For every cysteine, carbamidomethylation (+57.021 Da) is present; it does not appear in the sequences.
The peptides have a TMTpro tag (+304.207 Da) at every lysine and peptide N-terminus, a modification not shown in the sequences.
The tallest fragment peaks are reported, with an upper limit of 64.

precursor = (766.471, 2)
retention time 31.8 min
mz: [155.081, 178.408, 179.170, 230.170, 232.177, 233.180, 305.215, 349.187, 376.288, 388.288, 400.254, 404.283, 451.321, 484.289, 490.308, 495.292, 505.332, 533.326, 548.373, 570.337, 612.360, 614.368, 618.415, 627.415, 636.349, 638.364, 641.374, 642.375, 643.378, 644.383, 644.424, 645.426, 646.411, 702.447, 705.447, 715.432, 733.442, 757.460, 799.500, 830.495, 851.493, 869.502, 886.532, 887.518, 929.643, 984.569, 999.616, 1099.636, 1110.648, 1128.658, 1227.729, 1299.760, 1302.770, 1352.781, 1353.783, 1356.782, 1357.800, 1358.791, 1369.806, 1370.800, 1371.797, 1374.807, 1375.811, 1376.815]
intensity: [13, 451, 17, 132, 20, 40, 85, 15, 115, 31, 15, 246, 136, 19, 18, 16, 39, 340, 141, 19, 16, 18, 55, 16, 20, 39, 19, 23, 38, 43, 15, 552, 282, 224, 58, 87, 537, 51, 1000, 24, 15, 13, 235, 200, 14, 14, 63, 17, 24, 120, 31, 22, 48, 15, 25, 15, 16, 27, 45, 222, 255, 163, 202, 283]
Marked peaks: 451.321 (y1); 548.373 (y2); 645.426 (y3); 702.447 (y4); 799.500 (y5); 400.254 (y5(2+)); 886.532 (y6); 999.616 (y7); 1128.658 (y8); 404.283 (b1); 533.326 (b2); 646.411 (b3); 733.442 (b4); 830.495 (b5); 887.518 (b6); 984.569 (b7); 627.415 (y3-H2O); 1110.648 (y8-H2O); 715.432 (b4-H2O); 869.502 (b6-H2O); 376.288 (a1); 505.332 (a2); 618.415 (a3); 705.447 (a4); 757.460 (precursor-H2O(2+)); 155.081 (internal PG); 349.187 (internal PGPP); 305.215 (whole tag)
Proposed peptide: VELSPGPPK (0.90)
PTMs: only the fixed ones; Calculated monoisotopic mass: 1530.9267 Da; Backbone bonds with an ion: 8 of 8; Precursor neutral mass: 1530.927 Da

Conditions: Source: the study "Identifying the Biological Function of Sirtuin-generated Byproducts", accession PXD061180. Species sampled: Homo sapiens. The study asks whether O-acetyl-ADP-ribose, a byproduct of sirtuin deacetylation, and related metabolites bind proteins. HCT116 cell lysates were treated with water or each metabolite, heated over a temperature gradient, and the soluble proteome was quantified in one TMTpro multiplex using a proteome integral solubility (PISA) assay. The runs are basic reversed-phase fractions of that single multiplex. Sample conditions: strain: HCT116; material: cell lysate; extract: soluble fraction after 48-58 °C heat gradient; multiplexed treatments: water control, O-acetyl-ADP-ribose, ADP-ribose, nicotinamide, NAD, AMP (1 mM each). Digestion enzyme: trypsin. Instrument = Orbitrap Fusion Lumos; fragmentation = HCD.